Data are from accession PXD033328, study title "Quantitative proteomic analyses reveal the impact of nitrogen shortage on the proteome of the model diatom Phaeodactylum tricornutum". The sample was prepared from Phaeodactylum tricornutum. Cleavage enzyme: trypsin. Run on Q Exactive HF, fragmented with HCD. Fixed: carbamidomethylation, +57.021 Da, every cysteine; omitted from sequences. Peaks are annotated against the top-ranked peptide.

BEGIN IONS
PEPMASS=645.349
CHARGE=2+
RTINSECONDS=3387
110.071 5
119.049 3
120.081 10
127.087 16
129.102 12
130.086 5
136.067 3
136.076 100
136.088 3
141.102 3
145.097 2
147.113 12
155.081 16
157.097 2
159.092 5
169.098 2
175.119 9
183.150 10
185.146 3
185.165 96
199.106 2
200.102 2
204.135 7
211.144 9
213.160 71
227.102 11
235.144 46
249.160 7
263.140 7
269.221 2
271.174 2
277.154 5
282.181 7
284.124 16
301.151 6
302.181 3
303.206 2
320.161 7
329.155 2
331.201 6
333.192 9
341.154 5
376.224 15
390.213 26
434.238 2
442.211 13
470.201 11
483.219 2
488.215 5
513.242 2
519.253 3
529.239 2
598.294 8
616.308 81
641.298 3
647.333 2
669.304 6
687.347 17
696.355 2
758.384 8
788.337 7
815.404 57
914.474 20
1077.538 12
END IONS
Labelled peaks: y1+ = 147.113, y2+ = 333.192, y3+ = 390.213, y4+ = 519.253, y5+ = 616.308, y6+ = 687.347, y7+ = 758.384, y8+ = 815.404, y9+ = 914.474, y10+ = 1077.538, b2+ = 213.160, b3+ = 376.224, y1-H2O+ = 129.102, y1-NH3+ = 130.086, y5-H2O+ = 598.294, a2+ = 185.165, internal AP-CO = 141.102, internal VG = 157.097, internal AP = 169.098, internal PE-CO = 199.106, internal GAA = 200.102, internal PE = 227.102, internal YV-CO = 235.144, internal IY-CO = 249.160, internal YV = 263.140, internal IY = 277.154, internal PEG = 284.124, internal YVG = 320.161, internal PEGW = 470.201, Imm-Y = 136.076, Imm-W = 159.092
Proposed peptide: VIYVGAAPEGWK (confidence 99%)
Mods: none
Calculated mass: 1288.6816 Da
Explained intensity: 79%
Precursor neutral mass: 1288.683 Da